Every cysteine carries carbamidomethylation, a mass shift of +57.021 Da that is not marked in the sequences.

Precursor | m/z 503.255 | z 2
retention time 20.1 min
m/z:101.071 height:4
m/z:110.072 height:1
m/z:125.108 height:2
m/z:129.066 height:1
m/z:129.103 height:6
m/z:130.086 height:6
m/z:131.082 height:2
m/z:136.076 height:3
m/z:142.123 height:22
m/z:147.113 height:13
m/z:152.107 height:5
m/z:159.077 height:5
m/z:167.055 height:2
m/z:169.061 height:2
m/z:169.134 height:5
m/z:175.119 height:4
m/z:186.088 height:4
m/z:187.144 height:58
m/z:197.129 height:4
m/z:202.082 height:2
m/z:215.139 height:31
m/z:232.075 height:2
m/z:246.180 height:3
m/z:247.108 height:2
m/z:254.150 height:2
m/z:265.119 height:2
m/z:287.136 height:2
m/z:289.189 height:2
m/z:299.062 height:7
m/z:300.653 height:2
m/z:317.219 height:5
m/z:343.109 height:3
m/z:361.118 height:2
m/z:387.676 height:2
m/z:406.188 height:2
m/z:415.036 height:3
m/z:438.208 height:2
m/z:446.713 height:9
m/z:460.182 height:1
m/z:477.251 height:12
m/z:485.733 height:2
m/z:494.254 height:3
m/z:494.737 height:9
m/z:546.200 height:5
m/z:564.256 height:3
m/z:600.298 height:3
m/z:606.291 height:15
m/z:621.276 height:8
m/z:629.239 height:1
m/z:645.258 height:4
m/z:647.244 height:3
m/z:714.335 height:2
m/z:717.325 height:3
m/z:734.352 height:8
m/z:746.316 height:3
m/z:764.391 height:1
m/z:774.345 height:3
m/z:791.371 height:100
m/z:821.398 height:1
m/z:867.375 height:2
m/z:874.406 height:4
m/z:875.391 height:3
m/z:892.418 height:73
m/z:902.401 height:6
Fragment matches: 147.113 (y_1); 246.180 (y_2); 317.219 (y_3); 477.251 (y_4); 606.291 (y_5); 734.352 (y_6); 791.371 (y_7); 892.418 (y_8); 446.713 (y_8++); 215.139 (b_2); 129.103 (y_1-H2O); 130.086 (y_1-NH3); 717.325 (y_6-NH3); 774.345 (y_7-NH3); 387.676 (y_7-NH3++); 874.406 (y_8-H2O); 875.391 (y_8-NH3); 197.129 (b_2-H2O); 254.150 (b_3-H2O); 187.144 (a_2); 494.254 (precursor-H2O++); 494.737 (precursor-NH3++); 131.082 (int TG-CO); 159.077 (int TG); 186.088 (int GQ); 232.075 (int CA); 287.136 (int TGQ); 343.109 (int ECA-H2O); 361.118 (int ECA); 460.182 (int ECAV); 101.071 (imm Q)
Proposed peptide: ITGQECAVK
Estimated confidence: 99%
Other possibilities: none
Chemical formula: C41H72N12O15S | Calculated mass: 1004.4961 Da | Bonds covered: 8 of 8 | Observed mass: 1004.495 Da

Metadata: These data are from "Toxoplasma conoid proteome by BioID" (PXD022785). Organism of origin: Toxoplasma gondii RH. Conditions of this sample: strain: RH Δku80 TATi; material: tachyzoites; treatment: biotin; dose: 150 µM; time: 24 h; medium: ED1 medium in human foreskin fibroblasts; extract: streptavidin pulldown. Digestion enzyme: trypsin. Acquired on Q Exactive.